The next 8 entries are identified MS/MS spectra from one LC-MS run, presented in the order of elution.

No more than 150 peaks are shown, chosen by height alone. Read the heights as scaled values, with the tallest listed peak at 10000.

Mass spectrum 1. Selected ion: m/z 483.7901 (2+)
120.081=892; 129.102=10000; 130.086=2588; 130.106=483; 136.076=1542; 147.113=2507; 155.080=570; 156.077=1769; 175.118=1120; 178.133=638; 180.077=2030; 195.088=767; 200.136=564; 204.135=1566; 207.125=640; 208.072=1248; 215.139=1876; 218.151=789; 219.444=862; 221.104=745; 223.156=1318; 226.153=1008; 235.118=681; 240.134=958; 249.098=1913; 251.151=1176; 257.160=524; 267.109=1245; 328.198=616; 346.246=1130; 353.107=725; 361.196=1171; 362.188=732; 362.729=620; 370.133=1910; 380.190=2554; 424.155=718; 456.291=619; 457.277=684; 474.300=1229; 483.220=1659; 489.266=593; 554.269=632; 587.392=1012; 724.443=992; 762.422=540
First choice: IEHIQKAK (prob. 0.99)
Identified fragments: 129.10 y1-H2O; 130.09 y1-NH3; 130.11 y1-H2O 13C; 147.11 y1; 215.14 a2; 218.15 y2; 328.20 int(QKA); 346.25 y3; 362.19 b3-H2O; 362.73 y6++; 380.19 b3; 456.29 y4-H2O; 457.28 y4-NH3; 474.30 y4; 587.39 y5; 724.44 y6

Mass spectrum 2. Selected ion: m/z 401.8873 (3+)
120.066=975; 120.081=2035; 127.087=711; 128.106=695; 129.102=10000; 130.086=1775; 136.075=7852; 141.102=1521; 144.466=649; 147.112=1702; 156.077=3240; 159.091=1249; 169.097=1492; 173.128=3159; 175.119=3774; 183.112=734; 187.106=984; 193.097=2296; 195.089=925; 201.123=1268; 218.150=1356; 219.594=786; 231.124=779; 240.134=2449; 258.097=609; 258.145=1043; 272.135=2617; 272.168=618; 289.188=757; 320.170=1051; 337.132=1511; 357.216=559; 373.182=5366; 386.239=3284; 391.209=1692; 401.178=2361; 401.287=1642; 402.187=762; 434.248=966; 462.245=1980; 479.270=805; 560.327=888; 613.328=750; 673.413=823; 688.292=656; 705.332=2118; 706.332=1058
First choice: RYAAQDIPAAK (prob. 0.99)
Identified fragments: 129.10 y1-H2O; 130.09 y1-NH3; 136.08 immonium Y; 147.11 y1; 187.11 b3-H2O++; 201.12 y2-NH3; 218.15 y2; 240.13 int(PAA); 289.19 y3; 320.17 b2; 386.24 y4; 391.21 b3; 434.25 a4; 462.25 b4; 705.33 b6; 706.33 b6 13C

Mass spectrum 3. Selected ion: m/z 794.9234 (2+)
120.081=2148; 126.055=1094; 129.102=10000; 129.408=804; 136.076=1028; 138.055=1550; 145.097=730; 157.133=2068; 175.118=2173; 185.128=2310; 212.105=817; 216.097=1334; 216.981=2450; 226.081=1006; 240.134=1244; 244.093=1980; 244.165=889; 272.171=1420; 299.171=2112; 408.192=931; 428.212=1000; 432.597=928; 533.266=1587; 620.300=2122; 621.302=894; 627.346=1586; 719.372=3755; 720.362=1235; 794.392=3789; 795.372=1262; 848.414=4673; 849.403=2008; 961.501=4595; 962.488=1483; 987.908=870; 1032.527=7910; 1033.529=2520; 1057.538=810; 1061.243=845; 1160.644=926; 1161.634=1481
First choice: ALNEKAIEVSPSSSR with an M+1 precursor (prob. 0.99)
Identified fragments: 157.13 a2; 175.12 y1; 185.13 b2; 216.10 int(NE-CO); 226.08 int(NE-H2O); 244.09 int(NE); 299.17 b3; 428.21 b4; 533.27 y5; 620.30 y6; 621.30 y6 13C; 627.35 b6; 719.37 y7; 848.41 y8; 961.50 y9; 1032.53 y10; 1033.53 y10 13C; 1160.64 y11

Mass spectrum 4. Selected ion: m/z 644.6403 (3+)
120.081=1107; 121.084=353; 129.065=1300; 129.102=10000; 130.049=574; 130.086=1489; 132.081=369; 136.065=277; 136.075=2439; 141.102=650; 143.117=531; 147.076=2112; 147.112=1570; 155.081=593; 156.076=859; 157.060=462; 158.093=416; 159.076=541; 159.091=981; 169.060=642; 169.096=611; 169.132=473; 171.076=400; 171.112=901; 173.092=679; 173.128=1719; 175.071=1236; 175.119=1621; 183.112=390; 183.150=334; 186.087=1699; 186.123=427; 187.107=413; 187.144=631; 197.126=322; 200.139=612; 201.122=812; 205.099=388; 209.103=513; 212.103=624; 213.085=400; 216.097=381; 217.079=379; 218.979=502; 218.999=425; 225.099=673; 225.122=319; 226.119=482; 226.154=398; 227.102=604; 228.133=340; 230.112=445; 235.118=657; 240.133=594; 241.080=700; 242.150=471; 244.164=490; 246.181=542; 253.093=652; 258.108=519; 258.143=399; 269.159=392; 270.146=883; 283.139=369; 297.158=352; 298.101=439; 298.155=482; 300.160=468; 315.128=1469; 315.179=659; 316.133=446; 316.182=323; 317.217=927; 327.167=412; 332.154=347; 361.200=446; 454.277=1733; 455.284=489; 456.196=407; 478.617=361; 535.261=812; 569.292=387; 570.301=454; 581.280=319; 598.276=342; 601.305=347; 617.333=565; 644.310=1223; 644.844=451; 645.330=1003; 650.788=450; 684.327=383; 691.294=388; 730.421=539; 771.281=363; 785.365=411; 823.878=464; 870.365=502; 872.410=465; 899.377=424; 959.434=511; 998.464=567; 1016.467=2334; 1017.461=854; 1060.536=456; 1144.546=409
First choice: SSLGQEWKGSSTDDHAVK (prob. 0.99)
Identified fragments: 129.10 y1-H2O; 130.09 y1-NH3; 147.08 a2; 147.11 y1; 157.06 b2-H2O; 159.09 immonium W; 175.07 b2; 240.13 int(SLG-H2O); 246.18 y2; 258.14 int(SLG); 270.15 b3-H2O; 315.13 int(GQE); 316.13 int(GQE) 13C; 317.22 y3; 327.17 b4-H2O; 454.28 y4; 455.28 y4 13C; 569.29 y5; 684.33 y6; 785.37 y7; 872.41 y8; 959.43 y9; 998.46 y10-H2O; 1016.47 y10; 1144.55 y11

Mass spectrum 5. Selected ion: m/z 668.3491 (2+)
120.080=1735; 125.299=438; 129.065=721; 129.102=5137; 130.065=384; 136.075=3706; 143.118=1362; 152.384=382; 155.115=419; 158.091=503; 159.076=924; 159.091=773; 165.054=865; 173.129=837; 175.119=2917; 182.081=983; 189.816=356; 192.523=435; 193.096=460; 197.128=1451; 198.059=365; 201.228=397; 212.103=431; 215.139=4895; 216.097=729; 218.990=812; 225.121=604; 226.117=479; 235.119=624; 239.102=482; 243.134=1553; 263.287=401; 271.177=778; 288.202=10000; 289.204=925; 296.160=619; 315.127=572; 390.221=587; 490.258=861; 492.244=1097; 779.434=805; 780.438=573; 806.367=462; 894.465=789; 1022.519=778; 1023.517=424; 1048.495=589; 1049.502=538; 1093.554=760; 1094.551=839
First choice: EIAQDFK(me)SDLR (prob. 0.85)
Identified fragments: 120.08 immonium F; 158.09 y1-NH3; 175.12 y1; 215.14 a2; 225.12 b2-H2O; 243.13 b2; 271.18 y2-NH3; 288.20 y2; 289.20 y2 13C; 296.16 b3-H2O; 315.13 int(AQD); 390.22 y6++; 490.26 y4; 492.24 int(DFK(me)S); 779.43 y6; 780.44 y6 13C; 894.47 y7; 1022.52 y8; 1023.52 y8 13C; 1048.50 b9; 1049.50 b9 13C; 1093.55 y9; 1094.55 y9 13C

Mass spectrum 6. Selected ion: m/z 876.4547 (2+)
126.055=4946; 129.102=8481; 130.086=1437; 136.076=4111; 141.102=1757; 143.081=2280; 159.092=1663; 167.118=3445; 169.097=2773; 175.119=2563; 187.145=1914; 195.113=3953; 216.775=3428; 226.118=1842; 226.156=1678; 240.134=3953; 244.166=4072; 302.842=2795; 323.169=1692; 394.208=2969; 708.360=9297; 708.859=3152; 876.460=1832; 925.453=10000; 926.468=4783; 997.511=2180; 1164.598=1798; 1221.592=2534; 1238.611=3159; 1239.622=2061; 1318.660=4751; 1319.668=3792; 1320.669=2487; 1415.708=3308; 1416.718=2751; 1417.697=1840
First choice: AAPPPPGPAAPAGAWNGPR (prob. 0.90)
Identified fragments: 143.08 b2; 159.09 immonium W; 175.12 y1; 226.12 int(GPA); 240.13 b3; 323.17 int(PGPA); 394.21 int(PGPAA); 708.36 y15++; 708.86 y15++ 13C; 925.45 y9; 1164.60 y12; 1221.59 y13; 1318.66 y14; 1319.67 y14 13C; 1320.67 y14 13C2; 1415.71 y15; 1416.72 y15 13C

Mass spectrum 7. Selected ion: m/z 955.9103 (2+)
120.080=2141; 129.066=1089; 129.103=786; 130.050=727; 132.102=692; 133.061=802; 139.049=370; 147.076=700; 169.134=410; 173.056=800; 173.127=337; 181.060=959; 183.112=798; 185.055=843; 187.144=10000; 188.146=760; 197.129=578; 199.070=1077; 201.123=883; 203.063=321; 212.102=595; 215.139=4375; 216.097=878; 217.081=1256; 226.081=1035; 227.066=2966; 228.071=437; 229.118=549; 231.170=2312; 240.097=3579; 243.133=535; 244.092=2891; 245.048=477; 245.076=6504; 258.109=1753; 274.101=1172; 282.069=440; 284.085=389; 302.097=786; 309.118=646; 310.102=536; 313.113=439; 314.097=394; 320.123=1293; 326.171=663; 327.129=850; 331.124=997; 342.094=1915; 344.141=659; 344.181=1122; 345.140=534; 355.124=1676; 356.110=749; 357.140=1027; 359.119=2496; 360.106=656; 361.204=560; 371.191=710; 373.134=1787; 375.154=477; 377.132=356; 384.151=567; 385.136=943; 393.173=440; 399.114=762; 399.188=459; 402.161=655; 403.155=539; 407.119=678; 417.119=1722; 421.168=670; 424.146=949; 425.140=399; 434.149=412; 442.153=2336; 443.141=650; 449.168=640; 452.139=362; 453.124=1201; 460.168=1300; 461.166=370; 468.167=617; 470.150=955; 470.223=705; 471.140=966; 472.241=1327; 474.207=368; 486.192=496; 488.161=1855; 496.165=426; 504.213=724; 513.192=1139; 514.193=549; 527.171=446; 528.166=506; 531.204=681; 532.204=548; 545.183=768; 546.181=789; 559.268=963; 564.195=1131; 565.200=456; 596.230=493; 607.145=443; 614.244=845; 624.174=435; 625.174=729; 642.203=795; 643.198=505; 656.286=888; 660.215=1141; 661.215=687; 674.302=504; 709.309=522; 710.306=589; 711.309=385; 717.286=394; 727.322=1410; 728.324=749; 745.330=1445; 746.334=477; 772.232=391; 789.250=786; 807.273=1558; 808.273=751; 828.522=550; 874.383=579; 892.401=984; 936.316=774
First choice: TIEQSDAFGDEDQDEVL (prob. 0.99)
Identified fragments: 120.08 immonium F; 132.10 y1; 187.14 a2; 188.15 a2 13C; 197.13 b2-H2O; 215.14 b2; 231.17 y2; 274.10 int(SDA); 284.09 int(GDE-H2O); 302.10 int(GDE); 313.11 int(QSD-H2O); 320.12 int(FGD); 326.17 b3-H2O; 327.13 int(EQS-H2O); 331.12 int(QSD); 344.18 b3; 345.14 int(EQS); 355.12 int(EDQ-H2O); 359.12 int(DQD); 371.19 int(IEQ); 373.13 int(EDQ); 402.16 int(QSDA); 421.17 int(SDAF); 449.17 int(FGDE); 460.17 int(EQSD); 472.24 b4; 488.16 int(DEDQ); 559.27 b5; 656.29 b6-H2O; 674.30 b6; 727.32 b7-H2O; 728.32 b7-H2O 13C; 745.33 b7; 746.33 b7 13C; 874.38 b8-H2O; 892.40 b8

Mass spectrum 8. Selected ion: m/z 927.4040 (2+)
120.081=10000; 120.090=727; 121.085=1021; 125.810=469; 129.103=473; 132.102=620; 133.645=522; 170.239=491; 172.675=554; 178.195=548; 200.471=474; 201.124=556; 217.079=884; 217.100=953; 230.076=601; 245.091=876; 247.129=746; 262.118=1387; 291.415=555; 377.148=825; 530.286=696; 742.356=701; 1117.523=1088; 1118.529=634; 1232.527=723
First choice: FNDSSADFGRDFFTDL (prob. 0.85)
Identified fragments: 120.08 immonium F; 121.09 immonium F 13C; 132.10 y1; 230.08 int(ND); 245.09 b2-NH3; 247.13 y2; 262.12 b2; 377.15 b3; 1117.52 y9; 1118.53 y9 13C

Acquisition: The sample: material: conidial surface peptides (trypsin shaving); medium: potato dextrose agar. Enzyme: trypsin. Spectrometer: Q Exactive HF.